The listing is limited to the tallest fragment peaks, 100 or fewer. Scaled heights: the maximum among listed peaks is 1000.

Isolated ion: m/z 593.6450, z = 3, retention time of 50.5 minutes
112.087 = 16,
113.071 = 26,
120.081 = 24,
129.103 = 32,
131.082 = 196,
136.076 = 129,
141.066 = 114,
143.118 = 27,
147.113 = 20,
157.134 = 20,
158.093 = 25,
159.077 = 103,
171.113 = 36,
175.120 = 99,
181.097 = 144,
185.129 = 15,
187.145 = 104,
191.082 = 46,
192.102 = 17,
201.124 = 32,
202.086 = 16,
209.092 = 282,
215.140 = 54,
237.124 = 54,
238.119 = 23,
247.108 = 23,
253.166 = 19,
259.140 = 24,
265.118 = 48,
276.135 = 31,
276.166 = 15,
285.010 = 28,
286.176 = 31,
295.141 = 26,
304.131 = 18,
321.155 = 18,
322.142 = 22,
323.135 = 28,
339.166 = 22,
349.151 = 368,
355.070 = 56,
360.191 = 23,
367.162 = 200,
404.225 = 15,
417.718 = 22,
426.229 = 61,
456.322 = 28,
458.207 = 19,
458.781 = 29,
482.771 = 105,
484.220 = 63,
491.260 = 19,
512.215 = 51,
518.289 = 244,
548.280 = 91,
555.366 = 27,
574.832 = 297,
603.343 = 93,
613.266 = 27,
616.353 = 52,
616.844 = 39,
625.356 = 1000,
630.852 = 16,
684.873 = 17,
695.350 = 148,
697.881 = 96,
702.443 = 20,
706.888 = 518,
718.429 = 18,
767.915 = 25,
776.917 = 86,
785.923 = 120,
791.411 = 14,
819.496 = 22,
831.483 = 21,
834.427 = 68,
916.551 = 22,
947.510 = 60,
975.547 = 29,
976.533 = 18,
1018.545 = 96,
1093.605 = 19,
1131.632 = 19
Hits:
  [-17.0265]-QPGTYTLALRFGSQTR (firm)
Formula: C79H123N23O24; Theoretical neutral mass: 1777.9111 Da; Precursor error: +1.1 ppm; Matched intensity: 85%; Bonds covered: 13 of 15; Observed mass: 1777.913 Da; Order taken from the database: Q1-P2, G3-T4
What each peak is:
175.120  y1
276.166  y2
404.225  y3
491.260  y4
548.280  y5
695.350  y6
426.229  y7^2+
482.771  y8^2+
518.289  y9^2+
574.832  y10^2+
625.356  y11^2+
706.888  y12^2+
785.923  y14^2+
209.092  b2
367.162  b4
158.093  y1-NH3
259.140  y2-NH3
834.427  y7-NH3
417.718  y7-NH3^2+
947.510  y8-NH3
1018.545  y9-NH3
1131.632  y10-NH3
616.353  y11-H2O^2+
616.844  y11-NH3^2+
697.881  y12-H2O^2+
776.917  y14-H2O^2+
191.082  b2-H2O
349.151  b4-H2O
512.215  b5-H2O
613.266  b6-H2O
181.097  a2
238.119  a3
339.166  a4
131.082  int(GT-CO)
141.066  int(GT-H2O)
157.134  int(LA-CO)
159.077  int(GT)
185.129  int(LA)
187.145  int(TL-CO)
215.140  int(TL)
237.124  int(TY-CO)
247.108  int(TY-H2O)
265.118  int(TY)
286.176  int(TLA)
304.131  int(GTY-H2O)
322.142  int(GTY)
112.087  imm(R-NH3)
120.081  imm(F)
136.076  imm(Y)

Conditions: The specimen is from Homo sapiens. Digestion enzyme: trypsin. MS2 fragmentation method: HCD.